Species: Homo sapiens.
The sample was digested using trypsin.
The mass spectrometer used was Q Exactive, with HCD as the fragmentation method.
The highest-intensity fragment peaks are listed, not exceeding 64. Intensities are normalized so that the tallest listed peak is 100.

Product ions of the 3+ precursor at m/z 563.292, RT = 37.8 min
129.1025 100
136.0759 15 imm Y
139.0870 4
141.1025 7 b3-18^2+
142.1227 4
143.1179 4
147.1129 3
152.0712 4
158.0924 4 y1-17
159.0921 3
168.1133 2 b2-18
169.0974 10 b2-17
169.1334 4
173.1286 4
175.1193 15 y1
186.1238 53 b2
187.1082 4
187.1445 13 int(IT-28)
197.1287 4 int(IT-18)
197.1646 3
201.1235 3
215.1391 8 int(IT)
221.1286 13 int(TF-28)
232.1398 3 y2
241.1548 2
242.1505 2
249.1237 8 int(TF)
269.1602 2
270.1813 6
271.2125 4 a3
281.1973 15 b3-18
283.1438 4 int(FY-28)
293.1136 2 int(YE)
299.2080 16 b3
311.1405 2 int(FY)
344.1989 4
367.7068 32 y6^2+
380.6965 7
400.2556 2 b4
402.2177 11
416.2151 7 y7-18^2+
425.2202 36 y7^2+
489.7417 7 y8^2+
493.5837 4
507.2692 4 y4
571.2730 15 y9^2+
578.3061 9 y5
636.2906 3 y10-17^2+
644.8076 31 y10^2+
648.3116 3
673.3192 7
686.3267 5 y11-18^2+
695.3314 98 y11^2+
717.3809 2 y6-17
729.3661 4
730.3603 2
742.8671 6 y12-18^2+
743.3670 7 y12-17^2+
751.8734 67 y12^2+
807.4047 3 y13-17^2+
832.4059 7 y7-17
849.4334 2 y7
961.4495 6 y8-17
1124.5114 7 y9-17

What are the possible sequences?
GKITFYEDRAFQGR
Estimated probability: 99%

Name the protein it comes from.
Gamma-crystallin B (CRYGB, P07316), residues 2 to 15; it is shared, with other genes numbering 1.

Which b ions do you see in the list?
b2, b3 and b4.

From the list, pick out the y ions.
y1, y2, y4, y5, y6, y7, y8, y9, y10, y11 and y12.

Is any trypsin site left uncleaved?
2 in total, after K2 and R9.